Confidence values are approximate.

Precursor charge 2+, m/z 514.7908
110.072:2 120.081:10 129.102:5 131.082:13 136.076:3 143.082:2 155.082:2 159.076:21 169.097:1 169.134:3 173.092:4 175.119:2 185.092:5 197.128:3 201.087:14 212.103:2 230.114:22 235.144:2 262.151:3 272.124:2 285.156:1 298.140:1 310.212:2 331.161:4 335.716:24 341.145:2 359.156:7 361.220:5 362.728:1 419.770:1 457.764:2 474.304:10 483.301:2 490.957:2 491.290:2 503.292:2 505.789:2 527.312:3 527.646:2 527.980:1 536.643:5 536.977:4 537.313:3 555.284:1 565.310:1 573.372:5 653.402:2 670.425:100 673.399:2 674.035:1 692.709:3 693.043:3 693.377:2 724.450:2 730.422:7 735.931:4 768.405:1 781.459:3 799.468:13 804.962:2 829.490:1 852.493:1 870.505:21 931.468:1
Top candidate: SAAEPVIVSR 99%
Monoisotopic mass: 1027.5662 Da
Matched intensity: 71%
Backbone bonds with an ion: 8 of 9
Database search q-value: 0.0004
Neutral mass: 1027.567 Da
Peak identities: y1 (175.119); y2 (262.151); y3 (361.220); y4 (474.304); y5 (573.372); y6 (670.425); y6^2 (335.716); y7 (799.468); y8 (870.505); b2 (159.076); b3 (230.114); b4 (359.156); y6-NH3 (653.402); y7-H2O (781.459); y8-H2O (852.493); b3-H2O (212.103); b4-H2O (341.145); a2 (131.082); a4 (331.161); parent-H2O^2 (505.789); int AA (143.082); int PV-CO (169.134); int PV (197.128); int AAE (272.124); int AEP (298.140); int PVI (310.212)
Another precursor seems to contribute: EAVGGLQTVR (2+, m/z 515.29): b2 (201.087); y4 (503.292); y6 (673.399); y7 (730.422); y8 (829.490)

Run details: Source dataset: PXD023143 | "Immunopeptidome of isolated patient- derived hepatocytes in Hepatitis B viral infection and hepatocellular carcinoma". Biological source: Homo sapiens. Sample conditions: extract: HLA-I bound peptides (immunoprecipitation). A protease was not used on the sample before the peptides were measured. Recorded with HCD fragmentation (instrument: Orbitrap Fusion Lumos).